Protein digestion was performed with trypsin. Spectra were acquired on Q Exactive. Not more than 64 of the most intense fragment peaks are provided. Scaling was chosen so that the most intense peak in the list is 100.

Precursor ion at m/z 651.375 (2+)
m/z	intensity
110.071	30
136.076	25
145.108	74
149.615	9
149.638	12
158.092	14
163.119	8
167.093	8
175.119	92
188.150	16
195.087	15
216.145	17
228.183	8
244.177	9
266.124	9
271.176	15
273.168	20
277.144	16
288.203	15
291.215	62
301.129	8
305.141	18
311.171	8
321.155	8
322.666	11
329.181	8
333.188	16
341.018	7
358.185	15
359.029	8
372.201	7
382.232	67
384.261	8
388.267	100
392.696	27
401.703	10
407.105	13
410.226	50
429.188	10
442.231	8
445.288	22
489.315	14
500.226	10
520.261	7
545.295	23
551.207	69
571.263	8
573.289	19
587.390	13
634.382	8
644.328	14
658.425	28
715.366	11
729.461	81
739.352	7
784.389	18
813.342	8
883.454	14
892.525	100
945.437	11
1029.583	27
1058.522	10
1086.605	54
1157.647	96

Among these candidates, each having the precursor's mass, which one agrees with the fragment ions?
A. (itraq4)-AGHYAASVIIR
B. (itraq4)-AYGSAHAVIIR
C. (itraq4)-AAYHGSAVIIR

A.

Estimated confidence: 99%
What each peak is: 110.071 -> Imm-H, 136.076 -> Imm-Y, 145.108 -> cleaved tag, 158.092 -> y(1)-NH3, 167.093 -> int(GH-CO), 175.119 -> y(1), 188.150 -> a(1), 195.087 -> int(GH), 216.145 -> b(1), 271.176 -> y(2)-NH3, 273.168 -> b(2), 288.203 -> y(2), 301.129 -> int(HY), 322.666 -> b(5)^2, 329.181 -> int(AASV), 358.185 -> b(6)^2, 382.232 -> a(3), 384.261 -> y(3)-NH3, 392.696 -> b(7)-H2O^2, 401.703 -> b(7)^2, 410.226 -> b(3), 429.188 -> int(GHYA), 442.231 -> b(8)-H2O^2, 545.295 -> a(4), 573.289 -> b(4), 587.390 -> y(5), 644.328 -> b(5), 658.425 -> y(6), 715.366 -> b(6), 729.461 -> y(7), 784.389 -> b(7)-H2O, 883.454 -> b(8)-H2O, 892.525 -> y(8), 1029.583 -> y(9), 1086.605 -> y(10)